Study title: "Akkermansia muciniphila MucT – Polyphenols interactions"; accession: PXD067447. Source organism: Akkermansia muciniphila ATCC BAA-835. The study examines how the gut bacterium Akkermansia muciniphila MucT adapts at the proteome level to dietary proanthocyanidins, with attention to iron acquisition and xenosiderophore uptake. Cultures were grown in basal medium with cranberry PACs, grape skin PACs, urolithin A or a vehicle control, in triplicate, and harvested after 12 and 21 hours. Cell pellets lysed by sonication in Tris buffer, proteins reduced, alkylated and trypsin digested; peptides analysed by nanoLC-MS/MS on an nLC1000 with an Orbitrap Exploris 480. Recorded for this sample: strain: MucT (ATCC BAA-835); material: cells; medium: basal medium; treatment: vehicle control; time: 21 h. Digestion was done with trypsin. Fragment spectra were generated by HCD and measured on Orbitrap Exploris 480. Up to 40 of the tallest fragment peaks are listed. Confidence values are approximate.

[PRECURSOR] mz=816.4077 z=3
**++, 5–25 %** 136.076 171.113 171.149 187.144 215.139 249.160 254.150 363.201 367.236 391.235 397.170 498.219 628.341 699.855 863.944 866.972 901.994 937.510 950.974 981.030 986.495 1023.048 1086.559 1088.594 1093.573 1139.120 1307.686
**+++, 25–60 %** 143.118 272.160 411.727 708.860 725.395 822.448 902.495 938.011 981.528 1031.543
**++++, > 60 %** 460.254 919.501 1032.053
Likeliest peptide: VVGYITPDDAPPSDTPPPPEVQR, 60%
Peaks accounted for: 136.076 is imm Y; 171.149 is a2+; 363.201 is y6++; 397.170 is internal PPSD; 411.727 is y7++; 460.254 is y8++; 498.219 is internal PPSDT; 628.341 is y5+; 699.855 is y13-H2O++; 708.860 is y13++; 725.395 is y6+; 822.448 is y7+; 919.501 is y8+